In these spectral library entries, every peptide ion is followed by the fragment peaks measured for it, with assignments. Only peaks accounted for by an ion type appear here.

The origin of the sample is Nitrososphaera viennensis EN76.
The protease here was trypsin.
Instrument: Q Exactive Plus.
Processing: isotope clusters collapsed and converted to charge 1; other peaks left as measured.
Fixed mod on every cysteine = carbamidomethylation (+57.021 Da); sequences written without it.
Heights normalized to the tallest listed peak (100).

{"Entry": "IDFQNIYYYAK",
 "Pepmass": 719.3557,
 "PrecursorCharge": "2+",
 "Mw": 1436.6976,
 "mz": [101.071,120.081,129.102,130.086,136.076,147.113,200.139,201.124,218.150,228.134,229.118,235.108,243.109,263.102,276.134,299.139,327.134,356.192,376.185,381.213,390.180,391.199,398.169,490.196,505.201,544.277,561.235,618.288,707.339,820.419,934.468,1045.485,1062.522,1209.581,1324.615],
 "intensity": [8,100,14,10,10,21,6,19,20,6,35,11,7,3,23,3,7,3,5,30,8,7,2,3,2,20,2,3,40,12,38,8,10,11,13],
 "ann": ["immonium Q","immonium F","y1-H2O+","y1-NH3+","immonium Y","y1+","y2-H2O+","a2+","y2+","int NI","b2+","int YA","int QN","int DF","int FQ","int YY-CO","int YY","int QNI","b3+","y3+","int FQN","int NIY","int YYA","int YYY","int DFQN","y4+","int YYYA","b5+","y5+","y6+","y7+","y8-NH3+","y8+","y9+","y10+"]}
Probability correct: 0.99

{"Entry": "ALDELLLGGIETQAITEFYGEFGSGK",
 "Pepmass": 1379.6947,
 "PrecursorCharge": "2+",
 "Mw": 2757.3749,
 "mz": [204.134,245.077,291.170,300.157,341.219,348.188,358.161,429.199,471.247,495.255,514.289,524.275,542.283,627.370,637.353,655.365,681.322,768.453,844.382,882.486,991.449,1120.495,1221.545,1334.633,1405.657,1634.772,1763.836,1876.909,1933.914,1973.922,1990.958,2104.009],
 "intensity": [4,9,3,4,7,23,24,24,4,17,10,14,57,9,4,47,40,4,26,7,25,8,34,14,24,31,34,5,19,5,100,19],
 "ann": ["y2+","int DE","y3+","b3+","int LLGG","y4+","int LDE","b4+","int LDEL","y5+","a5+","b5-H2O+","b5+","a6+","b6-H2O+","b6+","y7+","b7+","y8+","b9+","y9+","y10+","y11+","y12+","y13+","y15+","y16+","y17+","y18+","y19-NH3+","y19+","y20+"]}
Probability correct: 0.99